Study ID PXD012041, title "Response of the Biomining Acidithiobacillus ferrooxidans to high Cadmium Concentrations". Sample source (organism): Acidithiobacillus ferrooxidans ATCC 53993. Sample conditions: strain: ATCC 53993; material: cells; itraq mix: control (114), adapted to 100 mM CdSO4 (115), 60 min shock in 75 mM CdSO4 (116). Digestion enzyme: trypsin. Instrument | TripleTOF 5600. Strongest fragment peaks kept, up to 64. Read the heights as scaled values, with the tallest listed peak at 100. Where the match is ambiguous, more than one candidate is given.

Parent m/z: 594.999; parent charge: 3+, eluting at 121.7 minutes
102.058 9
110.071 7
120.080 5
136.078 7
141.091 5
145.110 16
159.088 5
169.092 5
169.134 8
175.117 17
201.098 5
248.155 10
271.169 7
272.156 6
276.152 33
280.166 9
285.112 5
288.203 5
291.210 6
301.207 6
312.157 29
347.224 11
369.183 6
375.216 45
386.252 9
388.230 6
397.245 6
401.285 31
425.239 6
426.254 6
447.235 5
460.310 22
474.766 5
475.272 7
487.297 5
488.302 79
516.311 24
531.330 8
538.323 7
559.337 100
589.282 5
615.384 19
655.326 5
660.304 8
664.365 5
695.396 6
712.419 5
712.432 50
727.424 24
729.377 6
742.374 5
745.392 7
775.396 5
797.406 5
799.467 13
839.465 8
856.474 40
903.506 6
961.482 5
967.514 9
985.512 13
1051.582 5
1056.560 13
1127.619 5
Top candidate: [iTRAQ4plex]-MVLAPAAEGSPVDIIR
Assignment confidence: 99%
Could also be: none in contention
Modifications: an iTRAQ 4-plex tag on the N-terminus
Elemental formula: C76[13C]3H135N20[15N]O23S
Calculated monoisotopic mass: 1781.9831 Da
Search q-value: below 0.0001
Observed mass: 1781.975 Da
Residues whose order the peaks leave open: none
Annotation:
102.058 9 ?
110.071 7 ?
120.080 5 ?
136.078 7 ?
141.091 5 ?
145.110 16 cleaved tag
159.088 5 ?
169.092 5 ?
169.134 8 ?
175.117 17 y1
201.098 5 ?
248.155 10 a1
271.169 7 ?
272.156 6 ?
276.152 33 b1
280.166 9 ?
285.112 5 ?
288.203 5 y2
291.210 6 ?
301.207 6 ?
312.157 29 int PVD
347.224 11 a2
369.183 6 ?
375.216 45 b2
386.252 9 ?
388.230 6 ?
397.245 6 ?
401.285 31 y3
425.239 6 int PVDI
426.254 6 ?
447.235 5 ?
460.310 22 a3
474.766 5 ?
475.272 7 ?
487.297 5 ?
488.302 79 b3
516.311 24 y4
531.330 8 ?
538.323 7 int PVDII
559.337 100 b4
589.282 5 ?
615.384 19 y5
655.326 5 ?
660.304 8 ?
664.365 5 ?
695.396 6 y6-NH3
712.419 5 ?
712.432 50 y6
727.424 24 b6
729.377 6 ?
742.374 5 ?
745.392 7 ?
775.396 5 ?
797.406 5 ?
799.467 13 y7
839.465 8 y8-NH3
856.474 40 y8
903.506 6 ?
961.482 5 ?
967.514 9 y9-H2O
985.512 13 y9
1051.582 5 ?
1056.560 13 y10
1127.619 5 y11